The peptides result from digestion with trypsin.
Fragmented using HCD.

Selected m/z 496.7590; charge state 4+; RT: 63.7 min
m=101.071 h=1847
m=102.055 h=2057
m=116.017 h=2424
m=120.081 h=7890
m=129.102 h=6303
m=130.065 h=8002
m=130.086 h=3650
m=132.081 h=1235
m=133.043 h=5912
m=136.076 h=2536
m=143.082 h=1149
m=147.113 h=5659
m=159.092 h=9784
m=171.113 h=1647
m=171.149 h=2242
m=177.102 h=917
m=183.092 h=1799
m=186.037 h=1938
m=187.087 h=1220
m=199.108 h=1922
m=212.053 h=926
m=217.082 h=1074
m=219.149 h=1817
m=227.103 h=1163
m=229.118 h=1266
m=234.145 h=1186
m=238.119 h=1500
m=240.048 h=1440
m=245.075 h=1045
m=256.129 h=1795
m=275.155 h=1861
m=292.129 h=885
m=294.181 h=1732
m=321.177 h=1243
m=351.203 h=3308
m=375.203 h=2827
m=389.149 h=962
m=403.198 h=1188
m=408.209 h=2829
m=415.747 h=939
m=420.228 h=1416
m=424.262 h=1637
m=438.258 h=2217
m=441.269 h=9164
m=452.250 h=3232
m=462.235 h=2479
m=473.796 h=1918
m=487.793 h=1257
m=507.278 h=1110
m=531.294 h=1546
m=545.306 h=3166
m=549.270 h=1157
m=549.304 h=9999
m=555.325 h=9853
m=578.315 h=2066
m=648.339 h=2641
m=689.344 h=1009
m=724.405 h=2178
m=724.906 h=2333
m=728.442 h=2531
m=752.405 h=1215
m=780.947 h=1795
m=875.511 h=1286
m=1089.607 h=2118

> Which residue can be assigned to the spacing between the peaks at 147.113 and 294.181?
Subtraction gives 147.068, which matches the residue mass of phenylalanine (F) (147.068).

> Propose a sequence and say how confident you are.
TKRTIQFVDWC[+57.0215]PTGFK, firm

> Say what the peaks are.
  549.304 y5
  159.092 imm(W)
  120.081 imm(F)
  129.102 y1-18
  133.043 imm(C(cam))
  147.113 y1
  130.086 y1-17
  351.203 y3
  452.250 y4
  545.306 b9(2+)
  375.203 int. QFV
  728.442 b6
  438.258 b7(2+)
  1089.607 b9
  275.155 y5(2+)
  101.071 imm(Q)
  256.129 int. PTG
  294.181 y2
  531.294 y5-18
  238.119 int. PTG-18
  875.511 b7
  487.793 b8(2+)
  403.198 int. PTGF
Further peaks fit a co-eluting peptide: AAAPRKKPAGPSVSELIVQAVSSSK/5 at m/z 496.49, with b2 143.082, y2 234.145, y3 321.177, y4 408.209, y5 507.278, y6 578.315